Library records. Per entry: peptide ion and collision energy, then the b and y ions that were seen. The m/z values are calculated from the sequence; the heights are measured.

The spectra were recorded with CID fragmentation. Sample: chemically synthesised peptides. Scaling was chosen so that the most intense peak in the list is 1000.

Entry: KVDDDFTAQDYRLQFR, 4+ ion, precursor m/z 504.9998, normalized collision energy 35
441.751 (1000) y6++
563.294 (972) y8++
563.330 (972) y4+
649.336 (572) y10++
649.780 (572) b11++
598.812 (401) y9++
433.226 (311) y10+++
399.544 (218) y9+++
411.187 (209) b7++
573.251 (205) b5+
499.264 (188) y7++
720.320 (174) b6+
375.865 (107) y8+++
482.249 (105) y11+++
568.249 (95) b10++
821.368 (84) b7+
485.556 (76) b12+++
446.706 (71) b8++
360.664 (62) b6++
458.225 (57) b4+
510.735 (29) b9++
892.405 (24) b8+
175.119 (21) y1+
343.198 (20) b3+
597.276 (17) y14+++
450.246 (17) y3+
322.187 (12) y2+
523.251 (12) b13+++
784.373 (12) b13++
565.937 (12) b14+++
558.934 (11) y13+++
228.171 (9) b2+
333.179 (8) y7+++
895.411 (7) y14++
287.129 (6) b5++
719.431 (6) y5+
282.169 (6) y4++
225.627 (3) y3++
848.402 (3) b14++
780.384 (2) y12++
294.836 (1) y6+++
172.102 (1) b3++
1020.463 (1) b9+
1196.617 (1) y9+

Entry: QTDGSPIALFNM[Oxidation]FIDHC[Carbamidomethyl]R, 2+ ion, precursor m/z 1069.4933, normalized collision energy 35
897.427 (1000) y15++
825.400 (777) y13++
1255.535 (645) y9+
472.209 (587) y3+
1439.656 (407) y11+
1368.619 (362) y10+
587.235 (337) y4+
1108.466 (333) y8+
1005.464 (317) y17++
994.423 (298) y7+
1649.793 (234) y13+
847.388 (205) y6+
700.320 (129) y5+
982.438 (125) b17++
954.940 (112) y16++
720.332 (108) y11++
868.916 (79) y14++
684.813 (75) y10++
335.150 (63) y2+
902.422 (63) b16++
1666.778 (58) b15+
1551.751 (55) b14+
1438.667 (53) b13+
699.331 (50) b7+
1803.837 (48) b16+
1552.740 (48) y12+
1291.599 (48) b12+
883.452 (46) b9+
1963.868 (40) b17+
770.368 (37) b8+
402.162 (32) b4+
489.194 (28) b5+
1144.563 (23) b11+
1793.846 (17) y15+
628.271 (17) y9++
586.247 (16) b6+
1736.825 (15) y14+
345.140 (14) b3+

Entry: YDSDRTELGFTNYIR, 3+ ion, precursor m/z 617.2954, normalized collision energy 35
786.394 (1000) y13++
666.357 (951) y5+
565.309 (653) y4+
870.447 (640) y7+
592.765 (588) b10++
490.720 (487) b8++
813.425 (322) y6+
867.348 (322) b7+
980.432 (281) b8+
279.098 (276) b2+
519.230 (246) b9++
451.266 (238) y3+
492.269 (217) y8++
643.288 (215) b11++
407.216 (214) y6++
1037.453 (202) b9+
838.384 (158) b14++
434.178 (126) b7++
843.908 (116) y14++
333.682 (105) y5++
700.310 (104) b12++
288.203 (101) y2+
742.878 (73) y12++
781.842 (71) b13++
556.790 (68) y9++
983.531 (65) y8+
738.305 (53) b6+
685.365 (48) y11++
369.656 (48) b6++
435.727 (46) y7++
1184.522 (44) b10+
637.258 (34) b5+
283.158 (31) y4++
366.130 (22) b3+
175.119 (19) y1+
226.137 (11) y3++
319.132 (6) b5++

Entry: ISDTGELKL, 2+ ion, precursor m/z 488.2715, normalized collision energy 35
775.420 (1000) y7+
862.452 (693) y8+
844.441 (347) b8+
201.123 (329) b2+
559.345 (284) y5+
660.393 (276) y6+
716.346 (267) b7+
422.724 (211) b8++
373.281 (179) y3+
417.198 (169) b4+
260.197 (128) y2+
603.262 (128) b6+
431.729 (76) y8++
316.150 (74) b3+
474.219 (43) b5+
502.324 (35) y4+
388.213 (20) y7++
280.176 (2) y5++

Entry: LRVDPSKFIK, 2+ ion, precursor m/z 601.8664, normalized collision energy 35
484.288 (1000) b4+
719.445 (624) y6+
528.814 (236) b9++
796.468 (185) b7+
472.272 (169) b8++
1056.620 (151) b9+
943.536 (91) b8+
407.265 (79) y3+
668.373 (51) b6+
260.197 (45) y2+
545.324 (44) y9++
270.192 (27) b2+
933.540 (26) y8+
581.341 (26) b5+
398.737 (18) b7++
467.274 (14) y8++
369.261 (12) b3+
535.360 (10) y4+
834.472 (7) y7+
622.392 (4) y5+
360.226 (2) y6++
291.174 (1) b5++

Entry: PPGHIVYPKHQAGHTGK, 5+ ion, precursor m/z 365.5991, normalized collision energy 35
408.548 (1000) y11+++
389.193 (795) b4+
530.786 (787) y10++
279.144 (643) y8+++
354.193 (594) y10+++
251.642 (294) b5++
252.134 (294) b3+
301.176 (275) b6++
330.524 (258) b9+++
418.212 (222) y8++
495.282 (206) b9++
612.318 (203) y11++
305.182 (189) y3+
441.570 (177) y12+++
502.277 (172) b5+
764.409 (144) b7+
442.241 (140) y4+
442.575 (140) b12+++
195.100 (129) b4++
195.113 (129) b2+
418.896 (122) b11+++
382.708 (114) b7++
499.262 (113) y5+
349.683 (106) y7++
431.235 (103) b8++
601.346 (98) b6+
376.210 (96) b10+++
482.260 (75) y9++
479.265 (73) y13+++
461.582 (72) b13+++
507.269 (70) b14+++
285.653 (49) y6++
543.958 (48) y15+++
570.299 (46) y6+
221.624 (43) y4++
321.842 (40) y9+++
204.134 (40) y2+
147.113 (39) y1+
661.852 (28) y12++
835.417 (26) y8+
153.095 (25) y3++
167.092 (24) y5+++
250.135 (22) y5++
698.358 (21) y7+
524.951 (17) y14+++
233.458 (13) y7+++
861.462 (9) b8+
663.359 (8) b12++
190.771 (6) y6+++
718.394 (6) y13++
148.085 (4) y4+++
839.434 (3) b16++
691.870 (3) b13++
576.309 (2) y16+++
760.399 (1) b14++
1060.565 (1) y10+
963.512 (1) y9+

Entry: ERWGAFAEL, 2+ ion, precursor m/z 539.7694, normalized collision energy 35
474.222 (1000) b8++
818.394 (342) b7+
947.437 (197) b8+
747.357 (158) b6+
600.289 (120) b5+
479.250 (119) y4+
261.145 (93) y2+
332.182 (89) y3+
793.388 (81) y7+
409.701 (69) b7++
286.151 (49) b2+
472.230 (29) b3+
529.252 (26) b4+
475.248 (22) y8++
607.309 (17) y6+
550.287 (10) y5+
374.182 (7) b6++
949.489 (6) y8+
265.130 (1) b4++

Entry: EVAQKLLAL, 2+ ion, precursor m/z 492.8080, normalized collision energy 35
427.261 (1000) b8++
203.139 (777) y2+
557.402 (598) y5+
756.498 (517) y7+
378.753 (471) y7++
782.477 (325) b7+
853.514 (284) b8+
685.461 (177) y6+
229.118 (140) b2+
316.223 (129) y3+
429.307 (121) y4+
343.234 (111) y6++
669.393 (79) b6+
300.155 (46) b3+
428.287 (43) y8++
391.742 (37) b7++
279.205 (30) y5++
556.309 (28) b5+
855.566 (18) y8+
335.200 (13) b6++
132.102 (1) y1+

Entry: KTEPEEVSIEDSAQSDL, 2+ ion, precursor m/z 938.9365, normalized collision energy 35
813.399 (1000) b7+
1013.515 (787) b9+
864.358 (711) y8+
1064.474 (562) y10+
873.389 (420) b16++
1142.558 (347) b10+
1415.654 (251) b13+
815.876 (219) b15++
1518.681 (217) y14+
772.360 (211) b14++
900.431 (210) b8+
1257.584 (208) b11+
714.330 (196) b6+
1543.712 (148) b14+
1163.543 (133) y11+
735.316 (131) y7+
1344.617 (131) b12+
977.442 (128) y9+
585.288 (90) b5+
462.219 (79) y4+
620.289 (74) y6+
359.193 (69) b3+
1292.585 (50) y12+
533.257 (45) y5+
708.330 (35) b13++
334.161 (26) y3+
1647.723 (22) y15+
571.782 (6) b10++
456.245 (6) b4+
1630.744 (5) b15+
629.296 (2) b11++
1748.771 (1) y16+
1421.628 (1) y13+
507.261 (1) b9++

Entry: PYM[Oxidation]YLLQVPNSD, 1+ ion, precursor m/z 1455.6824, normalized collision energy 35
1024.517 (1000) b8+
925.449 (306) b7+
797.390 (138) b6+
684.306 (85) b5+
1322.645 (58) b11+
571.222 (42) b4+
1235.613 (18) b10+
772.384 (15) y7+
432.173 (9) y4+
659.299 (8) y6+
1121.570 (7) b9+
408.159 (5) b3+
1048.531 (5) y9+
1195.566 (5) y10+
885.468 (4) y8+
531.241 (3) y5+
1358.630 (1) y11+